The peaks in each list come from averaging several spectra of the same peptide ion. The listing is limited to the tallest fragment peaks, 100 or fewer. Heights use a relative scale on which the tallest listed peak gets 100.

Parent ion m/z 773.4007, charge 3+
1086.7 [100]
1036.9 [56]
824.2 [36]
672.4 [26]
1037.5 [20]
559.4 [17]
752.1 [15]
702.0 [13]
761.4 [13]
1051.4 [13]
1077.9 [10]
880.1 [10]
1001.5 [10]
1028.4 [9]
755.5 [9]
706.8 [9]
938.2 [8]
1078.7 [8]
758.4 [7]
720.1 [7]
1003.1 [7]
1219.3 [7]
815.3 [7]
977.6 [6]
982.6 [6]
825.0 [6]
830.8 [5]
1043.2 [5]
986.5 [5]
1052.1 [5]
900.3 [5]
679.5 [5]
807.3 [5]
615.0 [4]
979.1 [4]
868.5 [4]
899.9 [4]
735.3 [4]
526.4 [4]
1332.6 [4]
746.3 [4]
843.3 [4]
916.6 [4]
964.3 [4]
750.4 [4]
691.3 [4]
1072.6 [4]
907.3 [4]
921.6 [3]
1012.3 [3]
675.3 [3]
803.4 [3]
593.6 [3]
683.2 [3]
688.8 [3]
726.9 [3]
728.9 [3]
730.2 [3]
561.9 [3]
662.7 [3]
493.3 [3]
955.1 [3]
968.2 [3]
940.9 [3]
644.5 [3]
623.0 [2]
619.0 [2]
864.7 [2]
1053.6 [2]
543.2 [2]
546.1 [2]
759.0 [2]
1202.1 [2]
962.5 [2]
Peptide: SEFLNEELEQLSQVLNQAVK [99%]
Elemental formula: C101H164N26O36 | Bonds covered: 10 of 19
Assignments: [(559.4, "y5"), (672.4, "y6"), (720.1, "b6"), (735.3, "y13(2+)"), (824.2, "b14(2+)"), (962.5, "b8"), (986.5, "y9"), (1001.5, "b17(2+)"), (1028.4, "b18-18(2+) or b18-17(2+)"), (1036.9, "b18(2+)"), (1051.4, "y18(2+)"), (1077.9, "b19-18(2+) or b19-17(2+)"), (1086.7, "b19(2+)"), (1332.6, "b11")]

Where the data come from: The origin of the sample is Schizosaccharomyces pombe. Tandem mass spectra were obtained by CID. Fragment m/z values are accurate only to about 0.5.